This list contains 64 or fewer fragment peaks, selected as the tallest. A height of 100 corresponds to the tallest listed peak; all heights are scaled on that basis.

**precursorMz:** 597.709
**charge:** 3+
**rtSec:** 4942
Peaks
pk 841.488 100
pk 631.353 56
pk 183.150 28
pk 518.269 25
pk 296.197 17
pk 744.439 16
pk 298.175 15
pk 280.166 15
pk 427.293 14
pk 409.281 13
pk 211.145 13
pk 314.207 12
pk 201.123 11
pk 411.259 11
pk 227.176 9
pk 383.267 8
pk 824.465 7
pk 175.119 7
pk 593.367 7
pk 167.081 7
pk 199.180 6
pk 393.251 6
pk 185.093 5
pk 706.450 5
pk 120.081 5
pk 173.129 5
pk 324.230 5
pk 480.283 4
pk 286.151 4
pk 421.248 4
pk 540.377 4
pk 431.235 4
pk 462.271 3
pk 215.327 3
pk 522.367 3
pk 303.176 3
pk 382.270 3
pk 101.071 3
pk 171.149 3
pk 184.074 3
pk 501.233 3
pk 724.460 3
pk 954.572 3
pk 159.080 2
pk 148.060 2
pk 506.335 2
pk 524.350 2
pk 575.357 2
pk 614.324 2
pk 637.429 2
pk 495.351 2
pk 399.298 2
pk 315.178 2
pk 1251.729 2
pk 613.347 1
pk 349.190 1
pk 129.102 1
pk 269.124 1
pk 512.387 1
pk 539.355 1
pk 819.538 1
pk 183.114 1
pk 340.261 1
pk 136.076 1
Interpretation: ISIILPSLLPILSQQR
Chance of being right: 99%
Calculated mass: 1790.1030 Da | Matched intensity: 86% | Backbone bonds with an ion: 14 of 15 | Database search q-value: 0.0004 | Protein's organism: Mus musculus
Marked peaks:
- 101.07: Imm-Q
- 167.08: internal PS-H2O
- 173.13: a2+
- 175.12: y1+
- 183.11: b2-H2O+
- 183.15: internal LP-CO
- 185.09: internal PS
- 199.18: internal II-CO
- 201.12: b2+
- 211.15: internal LP
- 227.18: internal II
- 280.17: internal LPS-H2O
- 286.15: y2-NH3+
- 296.20: b3-H2O+
- 298.18: internal LPS
- 303.18: y2+
- 314.21: b3+
- 324.23: internal ILP
- 340.26: internal IIL
- 399.30: a4+
- 409.28: b4-H2O+
- 411.26: internal ILPS
- 421.25: y7++
- 427.29: b4+
- 431.24: y3+
- 518.27: y4+
- 522.37: b5-H2O+
- 540.38: b5+
- 613.35: y5-H2O+
- 614.32: y5-NH3+
- 631.35: y5+
- 637.43: b6+
- 706.45: b7-H2O+
- 724.46: b7+
- 744.44: y6+
- 819.54: b8-H2O+
- 824.47: y7-NH3+
- 841.49: y7+
- 954.57: y8+

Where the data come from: Biological source: Mus musculus. Peptides were produced with trypsin as the protease. Data were collected on Q Exactive HF.